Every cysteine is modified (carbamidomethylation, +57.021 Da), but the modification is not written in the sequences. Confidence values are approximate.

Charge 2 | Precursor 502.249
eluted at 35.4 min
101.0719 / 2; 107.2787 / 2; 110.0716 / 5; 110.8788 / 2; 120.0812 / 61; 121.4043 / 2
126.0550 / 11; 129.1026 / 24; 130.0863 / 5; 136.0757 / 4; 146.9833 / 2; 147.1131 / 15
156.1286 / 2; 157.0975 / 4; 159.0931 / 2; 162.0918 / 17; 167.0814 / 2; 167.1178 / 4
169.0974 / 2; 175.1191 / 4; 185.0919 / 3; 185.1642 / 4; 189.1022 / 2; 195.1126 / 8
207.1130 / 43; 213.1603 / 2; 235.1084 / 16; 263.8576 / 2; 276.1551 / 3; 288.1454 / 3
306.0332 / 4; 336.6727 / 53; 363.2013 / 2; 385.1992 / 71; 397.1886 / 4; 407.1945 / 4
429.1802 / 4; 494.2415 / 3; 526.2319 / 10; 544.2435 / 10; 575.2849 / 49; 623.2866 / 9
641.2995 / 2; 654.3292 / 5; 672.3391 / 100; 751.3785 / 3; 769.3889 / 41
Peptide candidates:
1) FSPPPAMEK - very high, 99%
PTMs: none
Molecular formula: C46H70N10O13S
Theoretical neutral mass: 1002.4845 Da
Intensity explained: 87%
Protein: Pseudouridine-5'-phosphatase (PUDP, Q08623)
Organism: Homo sapiens
Fragment annotation:
120.08 imm(F)
129.10 y1-H2O+
130.09 y1-NH3+
147.11 y1+
157.10 int SP-CO
167.08 int SP-H2O
167.12 int PP-CO
169.10 int PA
185.09 int SP
195.11 int PP
207.11 a2+
235.11 b2+
276.16 y2+
288.15 y5++
336.67 y6++
363.20 int PPPA
385.20 y7++
397.19 int PPAM
407.19 y3+
429.18 int PAME
494.24 int PPPAM
526.23 int PPAME
575.28 y5+
623.29 int PPPAME
654.33 y6-H2O+
672.34 y6+
751.38 y7-H2O+
769.39 y7+

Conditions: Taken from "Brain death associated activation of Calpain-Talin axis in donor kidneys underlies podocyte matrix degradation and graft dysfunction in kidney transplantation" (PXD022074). The sample is from Homo sapiens. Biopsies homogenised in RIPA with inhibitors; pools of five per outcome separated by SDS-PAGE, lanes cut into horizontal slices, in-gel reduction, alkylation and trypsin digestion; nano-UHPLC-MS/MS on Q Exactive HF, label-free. Conditions of this sample: run type: fraction series; material: kidney cortex biopsy, pooled; fraction: gel slice 19. Digestion was done with trypsin. Tandem mass spectra were obtained on Q Exactive HF.